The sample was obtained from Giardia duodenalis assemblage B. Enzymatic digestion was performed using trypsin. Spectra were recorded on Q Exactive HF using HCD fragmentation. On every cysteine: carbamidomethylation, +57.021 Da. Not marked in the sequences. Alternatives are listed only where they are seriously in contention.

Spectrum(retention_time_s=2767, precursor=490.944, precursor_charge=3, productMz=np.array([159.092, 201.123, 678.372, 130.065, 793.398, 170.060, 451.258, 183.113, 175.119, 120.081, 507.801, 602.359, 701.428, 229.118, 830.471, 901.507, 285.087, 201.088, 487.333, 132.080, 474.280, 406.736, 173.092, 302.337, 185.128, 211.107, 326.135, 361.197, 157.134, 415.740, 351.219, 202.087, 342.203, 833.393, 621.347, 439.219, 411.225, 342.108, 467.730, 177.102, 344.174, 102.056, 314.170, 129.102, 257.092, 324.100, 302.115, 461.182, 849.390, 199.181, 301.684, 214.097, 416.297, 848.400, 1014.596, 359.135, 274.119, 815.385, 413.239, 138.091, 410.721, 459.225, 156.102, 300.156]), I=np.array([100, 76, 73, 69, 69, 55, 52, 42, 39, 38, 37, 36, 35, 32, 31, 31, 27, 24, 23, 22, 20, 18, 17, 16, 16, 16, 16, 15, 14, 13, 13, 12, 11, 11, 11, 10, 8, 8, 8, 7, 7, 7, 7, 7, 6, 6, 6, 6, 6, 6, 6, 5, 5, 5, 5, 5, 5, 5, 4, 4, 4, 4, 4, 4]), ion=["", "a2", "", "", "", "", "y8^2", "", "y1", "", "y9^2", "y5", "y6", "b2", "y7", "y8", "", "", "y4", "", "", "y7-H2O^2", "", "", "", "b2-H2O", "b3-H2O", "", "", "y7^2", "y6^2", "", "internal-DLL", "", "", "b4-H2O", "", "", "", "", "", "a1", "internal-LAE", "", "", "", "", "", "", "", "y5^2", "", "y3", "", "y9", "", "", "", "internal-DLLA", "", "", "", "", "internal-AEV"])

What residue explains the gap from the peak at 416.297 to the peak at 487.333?
The gap comes to 71.036. The residue that fits is alanine (A), residue mass 71.037.

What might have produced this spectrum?
EVDLLAEVDALKR (almost certain)
Probably co-isolated: WDGFLWR (2+, m/z 490.24): b2 302.115, b3 359.135, y2 361.197, y3 474.280, y4 621.347, y5 678.372, y6 793.398